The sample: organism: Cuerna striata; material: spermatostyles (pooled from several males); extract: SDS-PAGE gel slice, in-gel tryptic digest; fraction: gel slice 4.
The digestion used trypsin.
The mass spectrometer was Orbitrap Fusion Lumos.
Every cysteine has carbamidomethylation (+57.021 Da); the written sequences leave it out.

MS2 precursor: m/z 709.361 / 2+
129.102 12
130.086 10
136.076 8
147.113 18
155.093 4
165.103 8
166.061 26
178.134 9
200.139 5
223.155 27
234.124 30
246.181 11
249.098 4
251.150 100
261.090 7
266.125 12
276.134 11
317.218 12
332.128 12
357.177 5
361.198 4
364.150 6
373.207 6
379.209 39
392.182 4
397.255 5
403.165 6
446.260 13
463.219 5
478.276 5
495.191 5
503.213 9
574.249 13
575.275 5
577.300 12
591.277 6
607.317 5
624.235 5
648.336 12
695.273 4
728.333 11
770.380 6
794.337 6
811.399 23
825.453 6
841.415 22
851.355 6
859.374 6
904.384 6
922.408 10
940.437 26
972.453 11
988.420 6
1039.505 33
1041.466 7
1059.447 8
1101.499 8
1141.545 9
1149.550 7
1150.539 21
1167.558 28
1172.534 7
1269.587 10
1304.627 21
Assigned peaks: 129.10 y1-H2O+, 130.09 y1-NH3+, 136.08 imm(Y), 147.11 y1+, 223.16 a2+, 246.18 y2+, 251.15 b2+, 261.09 internal ME, 266.13 internal HQ, 317.22 y3+, 332.13 internal AME, 357.18 internal QVE, 361.20 b3-H2O+, 364.15 internal EYA, 379.21 b3+, 392.18 internal VEY, 403.17 internal AMEA, 446.26 y4+, 463.22 internal VEYA, 478.28 b4+, 495.19 internal EYAM, 575.28 y10-H2O++, 577.30 y5+, 607.32 b5+, 648.34 y6+, 770.38 b6+, 811.40 y7+, 841.42 b7+, 940.44 y8+, 972.45 b8+, 1039.51 y9+, 1101.50 b9+, 1149.55 y10-H2O+, 1150.54 y10-NH3+, 1167.56 y10+, 1172.53 b10+, 1304.63 y11+
Best hit: LHQVEYAMEAVK
Confidence in the match: very high
Monoisotopic mass: 1416.7071 Da; Intensity explained: 71%; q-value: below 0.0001; Measured neutral mass: 1416.707 Da; Order not fixed by the main ion series: none